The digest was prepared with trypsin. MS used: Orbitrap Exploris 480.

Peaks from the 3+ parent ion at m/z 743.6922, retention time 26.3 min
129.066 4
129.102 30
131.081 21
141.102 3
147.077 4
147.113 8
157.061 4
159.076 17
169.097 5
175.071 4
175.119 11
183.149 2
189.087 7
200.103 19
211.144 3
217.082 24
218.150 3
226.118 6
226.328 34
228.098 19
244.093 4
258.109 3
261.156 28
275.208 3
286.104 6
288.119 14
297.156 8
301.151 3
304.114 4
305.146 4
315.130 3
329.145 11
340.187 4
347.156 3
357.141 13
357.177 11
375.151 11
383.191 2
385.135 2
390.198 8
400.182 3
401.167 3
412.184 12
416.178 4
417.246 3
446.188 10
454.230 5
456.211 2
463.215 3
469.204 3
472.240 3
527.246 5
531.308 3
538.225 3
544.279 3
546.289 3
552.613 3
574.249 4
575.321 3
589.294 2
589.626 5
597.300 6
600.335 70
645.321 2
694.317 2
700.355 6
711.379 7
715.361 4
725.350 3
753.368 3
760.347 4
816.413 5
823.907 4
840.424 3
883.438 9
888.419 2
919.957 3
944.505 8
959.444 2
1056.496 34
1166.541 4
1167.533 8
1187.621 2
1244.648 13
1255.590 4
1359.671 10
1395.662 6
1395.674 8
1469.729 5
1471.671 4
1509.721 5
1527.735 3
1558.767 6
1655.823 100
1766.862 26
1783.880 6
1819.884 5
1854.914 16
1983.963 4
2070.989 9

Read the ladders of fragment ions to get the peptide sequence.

In neutral form, the 3+ precursor at m/z 743.6922 has a mass of 2228.055 Da.

Starting from water plus a proton (19.018), the y series reads from the C-terminus:
y1 147.113: +128.095 = K
y2 261.156: +114.043 = N
y3 390.198: +129.042 = E
y5 600.335: +210.137 = possibly L/I + P
y6 715.361: +115.026 = D
y7 816.413: +101.052 = T
y8 944.505: +128.092 = K
y10 1187.621: +243.116 = possibly D + K, or G + W, or R + S
y11 1244.648: +57.027 = G
y12 1359.671: +115.023 = D
y14 1558.767: +199.096 = possibly A + Q
y15 1655.823: +97.056 = P
y16 1783.880: +128.057 = Q
y17 1854.914: +71.034 = A
y18 1983.963: +129.049 = E
y19 2070.989: +87.026 = S
Subtract the last y ion from the whole peptide (MH+): 158.07 = possibly A + S, or G + T

Reading from the N-terminal end, the b series starts at a proton (1.007):
b2 159.076: +158.069 = possibly A + S, or G + T
b4 375.151: +216.075 = possibly D + T, or E + S
b5 446.188: +71.037 = A
b6 574.249: +128.061 = Q

These steps get as far as <158.069>SEAQP<199.096>DG<243.116>KTD<210.137>ENK, leaving the gaps open.

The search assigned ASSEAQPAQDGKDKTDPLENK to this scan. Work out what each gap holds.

158.069 Da is AS, whose residues add up to 158.069.
199.096 Da is AQ, whose residues add up to 199.096.
243.116 Da is KD, whose residues add up to 243.122.
210.137 Da is PL, whose residues add up to 210.137.
The whole peptide comes to 2228.056 Da, against 2228.055 measured.

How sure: high
Peak annotations: 129.102 y1-18, 131.081 y2^2+, 141.102 internal PA-28, 147.077 internal SS-28, 147.113 y1, 157.061 internal SS-18, 159.076 b2, 169.097 internal PA, 175.071 internal SS, 183.149 internal PL-28, 189.087 internal SE-28, 200.103 internal AQ, 211.144 internal PL, 217.082 internal SE, 226.118 internal QP, 228.098 b3-18, 244.093 internal QD, 261.156 y2, 286.104 internal SSE-18, 288.119 internal SEA, 297.156 internal AQP, 301.151 internal DGK, 304.114 internal SSE, 315.130 internal AQD, 329.145 internal EAQ, 340.187 internal PLE, 347.156 a4, 357.141 b4-18, 357.177 internal LEN, 375.151 b4, 390.198 y3, 412.184 internal PAQD, 416.178 internal SEAQ, 446.188 b5, 454.230 internal PLEN, 469.204 internal PAQDG, 574.249 b6, 597.300 internal PAQDGK, 600.335 y5, 715.361 y6, 816.413 y7, 883.438 y16-18^2+, 944.505 y8, 1187.621 y10, 1244.648 y11, 1359.671 y12, 1469.729 y13-18, 1558.767 y14, 1655.823 y15, 1766.862 y16-17, 1783.880 y16, 1854.914 y17, 1983.963 y18, 2070.989 y19